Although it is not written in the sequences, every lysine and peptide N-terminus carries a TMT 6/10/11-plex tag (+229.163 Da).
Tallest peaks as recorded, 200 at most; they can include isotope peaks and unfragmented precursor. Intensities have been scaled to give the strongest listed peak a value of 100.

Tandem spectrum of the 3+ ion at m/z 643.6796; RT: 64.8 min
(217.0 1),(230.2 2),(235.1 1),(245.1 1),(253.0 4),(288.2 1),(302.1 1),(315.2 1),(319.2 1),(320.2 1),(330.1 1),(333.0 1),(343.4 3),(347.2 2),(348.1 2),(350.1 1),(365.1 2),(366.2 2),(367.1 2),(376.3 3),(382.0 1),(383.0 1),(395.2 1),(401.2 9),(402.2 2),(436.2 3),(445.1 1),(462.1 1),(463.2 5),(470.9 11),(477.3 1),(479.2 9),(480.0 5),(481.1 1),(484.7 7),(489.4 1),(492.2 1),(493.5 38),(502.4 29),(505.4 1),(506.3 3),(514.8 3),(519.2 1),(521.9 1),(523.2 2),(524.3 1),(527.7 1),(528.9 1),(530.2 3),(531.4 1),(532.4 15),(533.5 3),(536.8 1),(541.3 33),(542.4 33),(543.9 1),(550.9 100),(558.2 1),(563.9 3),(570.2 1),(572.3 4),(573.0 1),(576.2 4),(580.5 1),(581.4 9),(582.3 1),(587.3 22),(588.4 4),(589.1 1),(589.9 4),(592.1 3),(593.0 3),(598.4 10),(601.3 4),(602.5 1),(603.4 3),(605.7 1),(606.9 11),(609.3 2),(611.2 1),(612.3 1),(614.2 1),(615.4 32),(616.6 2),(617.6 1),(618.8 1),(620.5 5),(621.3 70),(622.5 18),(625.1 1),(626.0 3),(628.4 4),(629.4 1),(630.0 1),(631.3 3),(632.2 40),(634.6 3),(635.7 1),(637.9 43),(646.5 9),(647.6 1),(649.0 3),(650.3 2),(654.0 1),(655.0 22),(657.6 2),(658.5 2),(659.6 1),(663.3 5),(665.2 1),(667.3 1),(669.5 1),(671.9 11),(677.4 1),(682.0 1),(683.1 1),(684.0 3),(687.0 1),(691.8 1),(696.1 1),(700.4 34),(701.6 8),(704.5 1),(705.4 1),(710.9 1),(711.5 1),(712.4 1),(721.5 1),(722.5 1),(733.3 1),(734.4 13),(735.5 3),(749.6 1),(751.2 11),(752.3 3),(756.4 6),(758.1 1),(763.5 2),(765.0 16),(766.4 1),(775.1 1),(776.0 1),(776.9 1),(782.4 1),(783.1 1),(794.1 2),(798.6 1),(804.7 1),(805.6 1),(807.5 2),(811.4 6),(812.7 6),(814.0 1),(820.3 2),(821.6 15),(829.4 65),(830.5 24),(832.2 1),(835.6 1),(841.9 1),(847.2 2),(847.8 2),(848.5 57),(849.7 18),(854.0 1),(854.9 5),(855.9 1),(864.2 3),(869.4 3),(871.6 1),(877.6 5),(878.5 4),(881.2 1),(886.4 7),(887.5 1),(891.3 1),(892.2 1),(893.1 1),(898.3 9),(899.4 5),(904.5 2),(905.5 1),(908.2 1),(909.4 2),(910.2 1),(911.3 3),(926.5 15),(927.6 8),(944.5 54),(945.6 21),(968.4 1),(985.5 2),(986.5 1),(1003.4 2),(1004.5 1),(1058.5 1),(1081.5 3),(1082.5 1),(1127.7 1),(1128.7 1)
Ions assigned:
| m/z | ion |
|---|---|
| 401.2 | y3 |
| 402.2 | y3 M+1 |
| 493.5 | b6²⁺ |
| 506.3 | b2 |
| 530.2 | y4 |
| 531.4 | y4 M+1 |
| 532.4 | y9-H2O²⁺ |
| 541.3 | y9²⁺ |
| 550.9 | b7²⁺ |
| 587.3 | y5 |
| 588.4 | y5 M+1 |
| 598.4 | y10²⁺ |
| 615.4 | b8²⁺ |
| 621.3 | b3 |
| 622.5 | b3 M+1 |
| 637.9 | parent-H2O³⁺ |
| 655.0 | y11²⁺ |
| 671.9 | b9²⁺ |
| 700.4 | y6 |
| 734.4 | b4 |
| 735.5 | b4 M+1 |
| 765.0 | b11²⁺ |
| 811.4 | y7-H2O |
| 821.6 | b12²⁺ |
| 829.4 | y7 |
| 830.5 | y7 M+1 |
| 848.5 | b5 |
| 849.7 | b5 M+1 |
| 926.5 | y8-H2O |
| 927.6 | y8-H2O M+1 |
| 944.5 | y8 |
| 945.6 | y8 M+1 |
| 1081.5 | y9 |
| 1082.5 | y9 M+1 |
Match: LYDLNHN[+0.9840]EIGELIR
Confidence: 99%
Mods: deamidation on N7
Intensity explained: 64%
Backbone bonds with an ion: 11 of 13
Source protein: U5 small nuclear ribonucleoprotein 200 kDa helicase (SNRNP200, O75643)
Residues: 1153-1166
Measured neutral mass: 1928.017 Da

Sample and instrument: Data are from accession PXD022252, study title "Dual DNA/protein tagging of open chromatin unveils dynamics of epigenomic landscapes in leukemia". Taxon: Homo sapiens. Recorded for this sample: material: nuclear lysate; extract: streptavidin enrichment of biotin-tagged chromatin proteins. For digestion, trypsin was used. Peptides were fragmented with CID and the spectra were recorded on LTQ Orbitrap. Fragment masses are of low resolution, good to about 0.5 m/z.